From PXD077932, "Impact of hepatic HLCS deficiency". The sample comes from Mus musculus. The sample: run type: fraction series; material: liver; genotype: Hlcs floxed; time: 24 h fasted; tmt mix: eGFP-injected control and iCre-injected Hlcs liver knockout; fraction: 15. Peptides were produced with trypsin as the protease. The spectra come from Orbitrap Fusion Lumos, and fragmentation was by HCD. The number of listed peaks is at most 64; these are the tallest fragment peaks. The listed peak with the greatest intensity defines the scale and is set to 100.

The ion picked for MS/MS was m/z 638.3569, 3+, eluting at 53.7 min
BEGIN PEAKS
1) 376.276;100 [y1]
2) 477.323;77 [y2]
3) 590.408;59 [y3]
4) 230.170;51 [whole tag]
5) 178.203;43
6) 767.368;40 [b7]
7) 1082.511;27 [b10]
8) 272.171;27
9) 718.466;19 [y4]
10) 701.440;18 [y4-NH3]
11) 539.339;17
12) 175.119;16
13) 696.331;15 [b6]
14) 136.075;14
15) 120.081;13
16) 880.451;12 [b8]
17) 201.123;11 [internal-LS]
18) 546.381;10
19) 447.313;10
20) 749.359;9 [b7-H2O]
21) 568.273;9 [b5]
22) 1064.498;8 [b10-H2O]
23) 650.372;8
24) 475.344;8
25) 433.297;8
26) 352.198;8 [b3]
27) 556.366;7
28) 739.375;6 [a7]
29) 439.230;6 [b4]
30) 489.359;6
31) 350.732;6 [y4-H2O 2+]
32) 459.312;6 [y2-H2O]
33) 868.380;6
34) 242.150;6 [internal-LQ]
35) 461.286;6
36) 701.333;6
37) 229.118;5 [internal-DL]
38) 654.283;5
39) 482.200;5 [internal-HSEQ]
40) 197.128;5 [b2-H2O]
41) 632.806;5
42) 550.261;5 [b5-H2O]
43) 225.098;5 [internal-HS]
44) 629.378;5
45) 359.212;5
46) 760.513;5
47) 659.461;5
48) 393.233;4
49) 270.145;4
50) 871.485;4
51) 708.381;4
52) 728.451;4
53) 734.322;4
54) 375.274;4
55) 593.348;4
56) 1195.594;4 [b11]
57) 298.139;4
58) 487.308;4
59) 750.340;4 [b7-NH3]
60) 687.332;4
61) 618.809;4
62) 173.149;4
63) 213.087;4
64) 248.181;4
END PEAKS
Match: LTHSEQALSDLQLTK[TMT6plex], high, 99%
Molecular formula: C80[13C]4H142N21[15N]O28
Monoisotopic mass: 1912.0468 Da
Precursor mass error: +1.1 ppm
Intensity explained: 64%
Backbone bonds with an ion: 11 of 14
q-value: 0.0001
Source protein: Thyroid hormone receptor interactor 11 (Trip11, B2RY51)
Position in protein: 564-578
Taxon: Mus musculus
Observed mass: 1912.049 Da